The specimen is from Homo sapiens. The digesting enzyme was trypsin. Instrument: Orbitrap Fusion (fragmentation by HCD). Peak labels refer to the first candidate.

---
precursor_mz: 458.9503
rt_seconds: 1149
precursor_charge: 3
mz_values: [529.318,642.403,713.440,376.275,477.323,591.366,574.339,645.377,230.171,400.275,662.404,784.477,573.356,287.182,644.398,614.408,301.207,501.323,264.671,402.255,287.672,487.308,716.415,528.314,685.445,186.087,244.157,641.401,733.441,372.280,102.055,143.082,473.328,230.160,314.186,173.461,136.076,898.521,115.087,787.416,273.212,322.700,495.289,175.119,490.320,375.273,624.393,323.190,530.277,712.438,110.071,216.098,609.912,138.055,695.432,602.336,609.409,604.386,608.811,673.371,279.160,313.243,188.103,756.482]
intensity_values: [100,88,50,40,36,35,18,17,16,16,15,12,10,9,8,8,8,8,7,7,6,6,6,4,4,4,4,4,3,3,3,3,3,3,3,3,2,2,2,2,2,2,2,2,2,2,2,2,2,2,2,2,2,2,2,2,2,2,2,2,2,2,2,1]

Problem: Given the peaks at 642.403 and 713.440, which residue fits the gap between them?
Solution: The observed gap, 71.037, agrees with the residue mass of alanine (A), 71.037.

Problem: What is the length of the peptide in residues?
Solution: 9 residues in total.

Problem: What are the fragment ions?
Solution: y1 +K[+229.1629] at 376.275 | y2 +T at 477.323 | y3 +N at 591.366 | y4 +A at 662.404 | y5 +A at 733.441 | b1 +[+229.1629]-A at 301.207 | b2 +V at 400.275 | b3 +E at 529.318 | b4 +L at 642.403 | b5 +A at 713.440 | b6 +A at 784.477 | b7 +N at 898.521 | y2-H2O++ at 230.160 | y3-H2O at 573.356 | y3-NH3 at 574.339 | y3-H2O++ at 287.182 | y3-NH3++ at 287.672 | y4-H2O at 644.398 | y4-NH3 at 645.377 | y4-H2O++ at 322.700 | y4-NH3++ at 323.190 | y5-NH3 at 716.415 | b4-H2O at 624.393 | b5-H2O at 695.432 | a1 at 273.212 | a2 at 372.280 | a3 at 501.323 | a4 at 614.408 | a5 at 685.445 | a6 at 756.482 | internal-AA-CO at 115.087 | internal-AA at 143.082 | internal-AN at 186.087 | internal-NT-CO at 188.103 | internal-NT at 216.098 | imm. E at 102.055 | whole tag at 230.171

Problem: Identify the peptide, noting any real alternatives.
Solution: [+229.1629]-AVELAANTK[+229.1629] (99%)

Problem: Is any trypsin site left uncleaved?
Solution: None present.